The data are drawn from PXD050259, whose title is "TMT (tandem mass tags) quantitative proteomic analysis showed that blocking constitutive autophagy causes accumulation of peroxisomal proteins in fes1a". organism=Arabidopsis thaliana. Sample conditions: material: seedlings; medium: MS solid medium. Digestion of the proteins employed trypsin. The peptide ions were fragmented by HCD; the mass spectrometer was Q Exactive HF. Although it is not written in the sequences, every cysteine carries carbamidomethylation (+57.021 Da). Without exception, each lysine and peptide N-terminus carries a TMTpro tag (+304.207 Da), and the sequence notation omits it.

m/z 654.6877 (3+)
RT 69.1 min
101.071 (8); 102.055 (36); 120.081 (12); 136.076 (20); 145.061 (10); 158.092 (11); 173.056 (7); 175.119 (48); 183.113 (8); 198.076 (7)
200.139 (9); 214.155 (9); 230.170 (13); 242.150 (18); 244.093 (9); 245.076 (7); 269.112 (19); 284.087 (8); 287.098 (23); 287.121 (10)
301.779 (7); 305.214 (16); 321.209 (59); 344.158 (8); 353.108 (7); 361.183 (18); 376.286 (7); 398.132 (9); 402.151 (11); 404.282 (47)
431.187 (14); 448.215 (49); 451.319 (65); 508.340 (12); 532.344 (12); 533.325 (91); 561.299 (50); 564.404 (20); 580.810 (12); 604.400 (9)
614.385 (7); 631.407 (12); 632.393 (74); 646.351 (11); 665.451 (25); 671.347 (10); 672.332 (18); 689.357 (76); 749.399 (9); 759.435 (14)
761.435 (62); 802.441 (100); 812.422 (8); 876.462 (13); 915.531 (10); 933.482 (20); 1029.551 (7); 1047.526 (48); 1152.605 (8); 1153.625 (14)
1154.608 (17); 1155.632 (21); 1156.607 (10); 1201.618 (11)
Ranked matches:
* VEVEDGNILQISGER (very strong)
PTMs: only the fixed ones | Elemental formula: C77[13C]7H141N21[15N]2O30 | Calculated mass: 1961.0390 Da | Error: +1.1 ppm | Cleavages seen: 13 of 14 | Neutral mass: 1961.041 Da | Order not shown by the fragments: G13-E14
Annotation: [(101.071, "imm. Q"), (102.055, "imm. E"), (145.061, "int. SG"), (158.092, "y1-NH3"), (173.056, "int. DG"), (175.119, "y1"), (214.155, "int. LQ-CO"), (242.150, "int. LQ"), (245.076, "int. ED"), (287.098, "int. DGN"), (305.214, "intact tag"), (344.158, "y3-NH3"), (361.183, "y3"), (376.286, "a1"), (404.282, "b1"), (431.187, "y4-NH3"), (448.215, "y4"), (533.325, "b2"), (561.299, "y5"), (604.400, "a3"), (614.385, "b3-H2O"), (632.393, "b3"), (671.347, "y6-H2O"), (672.332, "y6-NH3"), (689.357, "y6"), (761.435, "b4"), (802.441, "y7"), (876.462, "b5"), (915.531, "y8"), (933.482, "b6"), (1047.526, "b7"), (1201.618, "y11")]